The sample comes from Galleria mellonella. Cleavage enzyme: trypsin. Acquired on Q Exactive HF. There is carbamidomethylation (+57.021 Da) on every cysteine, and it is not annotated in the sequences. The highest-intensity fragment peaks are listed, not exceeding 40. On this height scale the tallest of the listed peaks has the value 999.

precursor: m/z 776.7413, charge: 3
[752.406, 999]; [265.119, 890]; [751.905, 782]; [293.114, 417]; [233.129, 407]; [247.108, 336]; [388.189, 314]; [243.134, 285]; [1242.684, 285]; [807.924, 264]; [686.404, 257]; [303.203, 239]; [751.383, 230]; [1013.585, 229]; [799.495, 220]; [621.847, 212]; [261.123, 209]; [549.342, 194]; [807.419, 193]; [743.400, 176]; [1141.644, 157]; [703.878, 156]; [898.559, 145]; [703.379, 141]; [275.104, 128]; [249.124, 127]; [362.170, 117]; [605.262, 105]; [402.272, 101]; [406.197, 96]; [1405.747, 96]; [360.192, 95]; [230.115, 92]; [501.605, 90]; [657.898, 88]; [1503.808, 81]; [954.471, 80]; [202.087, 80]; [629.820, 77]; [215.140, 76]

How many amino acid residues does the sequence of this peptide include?
Peptide length = 19 residues.

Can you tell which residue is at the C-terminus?
K, lysine.

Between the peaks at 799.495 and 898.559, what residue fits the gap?
It works out to 99.064, which fits valine (V) (residue mass 99.068).

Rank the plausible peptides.
YKEYLEPYTQDVLHFVGVK, confident, 98%

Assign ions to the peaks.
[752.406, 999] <y13++ iso1>; [265.119, 890] <?>; [751.905, 782] <y13++>; [293.114, 417] <?>; [233.129, 407] <?>; [247.108, 336] <?>; [388.189, 314] <internal EYL-H2O>; [243.134, 285] <?>; [1242.684, 285] <y11>; [807.924, 264] <y14-NH3++>; [686.404, 257] <y6>; [303.203, 239] <y3>; [751.383, 230] <?>; [1013.585, 229] <y9>; [799.495, 220] <y7>; [621.847, 212] <y11++>; [261.123, 209] <?>; [549.342, 194] <y5>; [807.419, 193] <y14-H2O++>; [743.400, 176] <y13-NH3++>; [1141.644, 157] <y10>; [703.878, 156] <y12++ iso1>; [898.559, 145] <y8>; [703.379, 141] <y12++>; [275.104, 128] <?>; [249.124, 127] <?>; [362.170, 117] <internal PYT>; [605.262, 105] <internal PYTQD>; [402.272, 101] <y4>; [406.197, 96] <internal EYL>; [1405.747, 96] <y12>; [360.192, 95] <?>; [230.115, 92] <?>; [501.605, 90] <?>; [657.898, 88] <?>; [1503.808, 81] <?>; [954.471, 80] <?>; [202.087, 80] <?>; [629.820, 77] <?>; [215.140, 76] <?>

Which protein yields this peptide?
Arylphorin-like (LOC113516215, A0ABM3N0F0), residues 442 to 460.

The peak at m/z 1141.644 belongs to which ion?
You are looking at y10 at m/z 1141.644, which corresponds to the last 10 residues (QDVLHFVGVK), charge 1+.

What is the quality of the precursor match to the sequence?
Calculation gives m/z 776.7352, hence an error of +7.8 ppm.